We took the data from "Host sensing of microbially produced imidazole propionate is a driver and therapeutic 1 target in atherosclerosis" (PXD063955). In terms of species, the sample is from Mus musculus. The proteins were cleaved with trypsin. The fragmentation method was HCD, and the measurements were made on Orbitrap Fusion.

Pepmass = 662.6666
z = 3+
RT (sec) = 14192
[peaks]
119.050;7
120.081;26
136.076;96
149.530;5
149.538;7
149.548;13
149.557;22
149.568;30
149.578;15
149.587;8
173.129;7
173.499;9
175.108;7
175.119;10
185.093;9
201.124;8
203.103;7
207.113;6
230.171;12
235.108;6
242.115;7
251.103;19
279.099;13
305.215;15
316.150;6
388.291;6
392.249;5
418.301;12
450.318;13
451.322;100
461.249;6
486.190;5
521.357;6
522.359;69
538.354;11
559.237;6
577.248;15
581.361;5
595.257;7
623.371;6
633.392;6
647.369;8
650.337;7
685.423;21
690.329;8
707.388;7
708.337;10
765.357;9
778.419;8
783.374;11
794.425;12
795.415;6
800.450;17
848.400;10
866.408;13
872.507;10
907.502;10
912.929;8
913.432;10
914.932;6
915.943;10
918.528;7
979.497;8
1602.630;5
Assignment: TTGFGMIYDSLDYAK[+304.2071] 99%
Error: +0.2 ppm
Cleavages seen: 7 of 14
Protein's organism: Mus musculus
Fragment matches:
451.322: y1
522.359: y2
685.423: y3
800.450: y4
203.103: b2
595.257: b6
708.337: b7
185.093: b2-H2O
242.115: b3-H2O
577.248: b6-H2O
690.329: b7-H2O
175.108: a2
173.129: internal SL-CO
201.124: internal SL
207.113: internal YA-CO
235.108: internal YA
251.103: internal YD-CO
279.099: internal YD
316.150: internal DSL
120.081: immonium F
136.076: immonium Y
305.215: cleaved tag